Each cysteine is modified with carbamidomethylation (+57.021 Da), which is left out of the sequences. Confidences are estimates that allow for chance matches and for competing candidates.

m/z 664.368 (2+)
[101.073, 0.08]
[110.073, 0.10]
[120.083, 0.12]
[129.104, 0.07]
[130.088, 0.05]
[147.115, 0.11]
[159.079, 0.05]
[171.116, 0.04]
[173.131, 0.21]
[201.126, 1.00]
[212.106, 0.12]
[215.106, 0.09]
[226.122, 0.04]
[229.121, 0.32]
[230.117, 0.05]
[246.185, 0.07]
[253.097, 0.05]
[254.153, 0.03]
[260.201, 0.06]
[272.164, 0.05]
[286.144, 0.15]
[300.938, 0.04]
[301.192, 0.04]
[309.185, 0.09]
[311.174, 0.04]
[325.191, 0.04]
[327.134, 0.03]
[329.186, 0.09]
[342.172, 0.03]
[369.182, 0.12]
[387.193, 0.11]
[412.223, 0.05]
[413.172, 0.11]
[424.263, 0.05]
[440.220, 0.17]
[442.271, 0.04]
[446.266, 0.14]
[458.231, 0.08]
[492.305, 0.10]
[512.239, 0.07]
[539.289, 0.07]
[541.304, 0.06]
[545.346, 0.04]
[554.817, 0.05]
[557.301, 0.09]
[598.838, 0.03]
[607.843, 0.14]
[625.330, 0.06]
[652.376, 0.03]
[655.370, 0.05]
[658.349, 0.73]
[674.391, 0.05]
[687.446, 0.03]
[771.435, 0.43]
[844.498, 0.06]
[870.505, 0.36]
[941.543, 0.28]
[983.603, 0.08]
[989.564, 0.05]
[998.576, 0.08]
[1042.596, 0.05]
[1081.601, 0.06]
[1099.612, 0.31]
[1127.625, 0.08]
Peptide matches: {"DIGTAVLPDAEVK": "firm"}
Elemental formula: C58H98N14O21
Theoretical neutral mass: 1326.7031 Da
Backbone bonds with an ion: 9 of 12
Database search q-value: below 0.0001
Observed mass: 1326.721 Da
Stretches of unproven order: D1-I2, P8-D9, A10-E11
Assignments:
201.126  a2
658.349  y6
771.435  y7
870.505  y8
229.121  b2
1099.612  y11
941.543  y9
440.220  b5-H2O
286.144  b3
446.266  y4
212.106  internal GTA-H2O
369.182  b4-H2O
147.115  y1
413.172  internal PDAE
387.193  b4
329.186  internal GTAV
557.301  b6
458.231  b5
246.185  y2
539.289  b6-H2O
129.104  y1-H2O
512.239  internal PDAEV
541.304  y11-H2O²⁺
1081.601  y11-H2O
159.079  internal GT
1042.596  y10
230.117  internal GTA
130.088  y1-NH3
272.164  internal IGT
171.116  internal IG
652.376  b7-H2O
254.153  internal IGT-H2O

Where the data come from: Cleaved with trypsin. Mass spectrometer Q Exactive HF-X, fragmentation HCD.